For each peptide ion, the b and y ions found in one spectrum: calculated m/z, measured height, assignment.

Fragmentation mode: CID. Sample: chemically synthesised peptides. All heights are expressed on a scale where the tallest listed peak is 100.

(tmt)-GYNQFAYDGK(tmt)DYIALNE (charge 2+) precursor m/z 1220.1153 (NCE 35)
450.255|1 "b2",
564.298|2 "b3",
692.357|3 "b4",
801.919|3 "b10++",
839.425|2 "b5",
859.433|34 "b11++",
910.462|3 "b6",
938.470|1 "y14++",
940.965|21 "b12++",
997.507|30 "b13++",
1033.025|27 "b14++",
1073.525|4 "b7",
1089.567|17 "b15++",
1146.589|22 "b16++",
1188.552|100 "b8",
1194.657|2 "y8",
1251.678|23 "y9",
1366.705|2 "y10",
1529.769|1 "y11",
1600.806|2 "y12",
1602.832|1 "b10",
1717.859|4 "b11",
1747.874|1 "y13"

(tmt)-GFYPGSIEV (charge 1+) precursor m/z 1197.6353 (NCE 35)
434.260|20 "b2",
597.323|73 "b3",
601.319|19 "y6",
694.376|3 "b4",
751.398|10 "b5",
764.383|9 "y7",
838.430|44 "b6",
911.451|1 "y8",
951.514|51 "b7",
1080.556|100 "b8"

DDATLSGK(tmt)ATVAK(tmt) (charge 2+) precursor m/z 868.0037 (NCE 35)
376.276|83 "y1",
447.313|2 "y2",
516.230|1 "b5",
546.381|100 "y3",
603.262|5 "b6",
644.851|1 "b11++",
647.429|2 "y4",
660.284|77 "b7",
666.934|1 "y9++",
717.458|35 "y10++",
718.466|9 "y5",
752.977|4 "y11++",
1017.541|2 "b8",
1075.724|67 "y6",
1189.626|27 "b10",
1332.861|1 "y9",
1359.732|46 "b12",
1504.946|4 "y11"

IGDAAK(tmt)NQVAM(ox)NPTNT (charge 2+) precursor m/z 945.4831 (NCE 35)
428.214|2 "b5",
432.209|30 "y4",
546.252|13 "y5",
599.343|1 "b10++",
672.861|5 "b11++",
693.287|8 "y6",
729.882|25 "b12++",
731.880|3 "y11++",
764.324|22 "y7",
767.398|3 "y12++",
778.409|7 "b13++",
785.472|23 "b6",
802.917|7 "y13++",
828.932|25 "b14++",
860.430|4 "y14++",
863.393|14 "y8",
885.954|100 "b15++",
888.941|5 "y15++",
899.515|11 "b7",
991.451|3 "y9",
1027.573|17 "b8",
1105.494|8 "y10",
1126.642|73 "b9",
1197.679|30 "b10",
1344.714|34 "b11",
1458.757|56 "b12",
1462.752|2 "y11"

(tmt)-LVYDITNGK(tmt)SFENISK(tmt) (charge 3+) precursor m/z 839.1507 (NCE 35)
343.254|26 "b1",
376.276|21 "y1",
442.323|21 "b2",
463.308|21 "y2",
576.392|11 "y3",
605.386|10 "b3",
690.435|24 "y4",
705.922|3 "y8++",
720.413|78 "b4",
731.937|27 "b9++",
734.432|22 "y9++",
775.453|17 "b10++",
791.454|19 "y10++",
819.477|21 "y5",
841.978|1 "y11++",
848.987|7 "b11++",
898.520|100 "y12++",
913.509|36 "b12++",
934.545|7 "b6",
956.033|34 "y13++",
966.546|12 "y6",
970.530|37 "b13++",
1027.072|20 "b14++",
1037.565|53 "y14++",
1048.588|6 "b7",
1053.578|18 "y7",
1070.588|14 "b15++",
1087.099|62 "y15++",
1105.609|3 "b8",
1467.857|1 "y9",
1581.900|1 "y10",
1682.948|1 "y11"

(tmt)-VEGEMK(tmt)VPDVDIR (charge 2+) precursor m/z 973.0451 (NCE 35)
288.203|64 "y2",
329.239|5 "b1",
458.281|12 "b2",
502.298|38 "y4",
515.303|2 "b3",
566.825|2 "b6++",
616.360|14 "b7++",
617.325|5 "y5",
644.345|17 "b4",
651.376|7 "y9++",
714.378|33 "y6",
722.400|21 "b9++",
744.408|19 "y11++",
771.934|2 "b10++",
775.386|7 "b5",
808.929|2 "y12++",
813.446|10 "y7",
829.447|33 "b11++",
885.989|10 "b12++",
1132.644|38 "b6",
1170.704|5 "y8",
1231.712|62 "b7",
1301.745|10 "y9",
1443.792|69 "b9",
1487.809|10 "y11",
1542.860|2 "b10",
1616.852|7 "y12",
1657.887|100 "b11",
1770.971|7 "b12"

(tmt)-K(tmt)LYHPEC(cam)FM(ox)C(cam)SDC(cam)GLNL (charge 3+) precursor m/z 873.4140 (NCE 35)
432.291|5 "b3++",
500.821|31 "b4++",
576.281|5 "y5",
587.428|5 "b1",
613.869|18 "b6++",
693.884|8 "b7++",
767.418|13 "b8++",
778.340|5 "y7",
840.936|49 "b9++",
920.951|10 "b10++",
938.371|3 "y8",
964.467|13 "b11++",
1000.634|10 "b4",
1021.981|77 "b12++",
1085.406|5 "y9",
1101.996|18 "b13++",
1130.507|44 "b14++",
1187.049|100 "b15++",
1232.474|3 "y10",
1244.070|3 "b16++",
1618.600|5 "y13"

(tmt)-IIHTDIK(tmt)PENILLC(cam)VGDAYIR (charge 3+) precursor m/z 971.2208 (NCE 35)
288.203|6 "y2",
343.254|15 "b1",
451.266|3 "y3",
456.338|27 "b2",
461.782|3 "b6++",
522.303|58 "y4",
593.397|15 "b3",
637.330|3 "y5",
640.411|64 "b7++",
688.937|12 "b8++",
694.445|15 "b4",
753.458|33 "b9++",
768.398|6 "y13++",
793.420|9 "y7",
809.472|82 "b5",
810.480|48 "b10++",
867.022|48 "b11++",
922.556|45 "b6",
923.564|45 "b12++",
953.451|42 "y8",
980.106|15 "b13++",
995.553|36 "y15++",
1052.095|100 "y16++",
1060.121|18 "b14++",
1066.535|24 "y9",
1109.655|18 "b15++",
1138.166|3 "b16++",
1160.133|24 "y18++",
1179.619|39 "y10",
1195.680|79 "b17++",
1228.662|64 "y19++",
1231.198|6 "b18++",
1279.814|9 "b7",
1285.204|70 "y20++",
1292.703|3 "y11",
1312.730|21 "b19++",
1369.272|39 "b20++",
1376.867|30 "b8",
1406.746|12 "y12",
1632.841|58 "y14"

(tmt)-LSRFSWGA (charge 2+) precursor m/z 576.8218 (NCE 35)
333.156|10 "y3",
343.254|8 "b1",
367.232|9 "b4++",
405.698|1 "y7++",
410.748|34 "b5++",
420.188|7 "y4",
430.286|19 "b2",
503.787|38 "b6++",
532.298|100 "b7++",
567.256|98 "y5",
586.387|9 "b3",
723.357|8 "y6",
733.456|5 "b4",
810.389|2 "y7",
820.488|12 "b5",
1006.567|6 "b6",
1063.589|2 "b7"

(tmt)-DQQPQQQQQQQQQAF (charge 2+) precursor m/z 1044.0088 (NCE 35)
345.197|3 "b1",
365.182|3 "y3",
473.256|9 "b2",
601.314|100 "b3",
621.299|9 "y5",
749.358|16 "y6",
826.426|28 "b5",
877.416|19 "y7",
954.484|44 "b6",
1005.475|22 "y8",
1082.543|44 "b7",
1133.533|19 "y9",
1210.601|34 "b8",
1261.592|16 "y10",
1338.660|37 "b9",
1466.719|31 "b10",
1486.703|72 "y12",
1594.777|25 "b11",
1614.762|3 "y13",
1722.836|16 "b12"

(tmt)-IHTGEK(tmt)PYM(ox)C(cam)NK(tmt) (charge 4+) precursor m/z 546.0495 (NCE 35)
240.660|3 "b2++",
291.184|4 "b3++",
319.695|3 "b4++",
325.678|10 "y3++",
343.254|4 "b1",
375.566|28 "b6+++",
376.276|34 "y1",
384.216|7 "b5++",
399.196|12 "y4++",
407.917|9 "b7+++",
462.271|33 "b8+++",
472.258|7 "y7+++",
480.313|21 "b2",
490.319|27 "y2",
511.283|100 "b9+++",
515.272|4 "y8+++",
529.254|63 "y6++",
534.279|12 "y9+++",
562.845|79 "b6++",
564.627|18 "b10+++",
567.962|22 "y10+++",
581.361|7 "b3",
602.641|30 "b11+++",
611.371|3 "b7++",
613.648|6 "y11+++",
638.382|3 "b4",
650.349|40 "y3",
692.903|18 "b8++",
707.883|9 "y7++",
766.421|15 "b9++",
767.425|4 "b5",
772.404|6 "y8++",
797.385|6 "y4",
800.915|10 "y9++",
851.439|1 "y10++",
1057.501|3 "y6"

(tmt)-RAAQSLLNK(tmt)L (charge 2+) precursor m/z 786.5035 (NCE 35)
386.271|17 "b1",
457.308|7 "b2",
458.805|2 "y6++",
485.306|1 "b7++",
489.360|25 "y2",
528.346|6 "b3",
542.327|5 "b8++",
558.353|2 "y8++",
603.403|32 "y3",
656.404|15 "b4",
716.487|23 "y4",
720.956|100 "b9++",
743.436|8 "b5",
829.571|14 "y5",
856.520|12 "b6",
916.603|21 "y6",
969.604|21 "b7",
1044.661|7 "y7",
1083.647|21 "b8",
1115.699|13 "y8",
1186.736|40 "y9"

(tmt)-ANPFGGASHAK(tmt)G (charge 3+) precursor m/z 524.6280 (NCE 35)
301.207|3 "b1",
321.200|46 "y4++",
364.716|24 "y5++",
400.235|8 "y6++",
415.250|25 "b2",
428.746|22 "y7++",
433.297|60 "y2",
457.256|15 "y8++",
504.334|100 "y3",
512.303|8 "b3",
530.790|1 "y9++",
534.775|27 "b9++",
570.293|48 "b10++",
579.317|9 "y10++",
636.338|5 "y11++",
641.393|31 "y4",
659.371|11 "b4",
716.393|9 "b5",
728.425|15 "y5",
773.414|18 "b6",
799.462|2 "y6",
844.451|28 "b7",
856.484|2 "y7",
913.505|16 "y8",
931.484|36 "b8"

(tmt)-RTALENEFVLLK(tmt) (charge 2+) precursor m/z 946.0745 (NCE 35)
376.276|42 "y1",
457.766|1 "b6++",
489.360|19 "y2",
546.337|7 "y7++",
595.822|2 "b8++",
602.444|6 "y3",
610.858|8 "y8++",
645.356|3 "b9++",
667.400|6 "y9++",
671.440|2 "b4",
701.512|33 "y4",
702.919|27 "y10++",
758.440|11 "b11++",
800.483|5 "b5",
848.581|4 "y5",
914.526|100 "b6",
1091.666|1 "y7",
1190.637|18 "b8",
1220.709|5 "y8",
1289.705|2 "b9",
1333.793|6 "y9",
1402.789|11 "b10",
1404.830|7 "y10",
1515.873|11 "b11"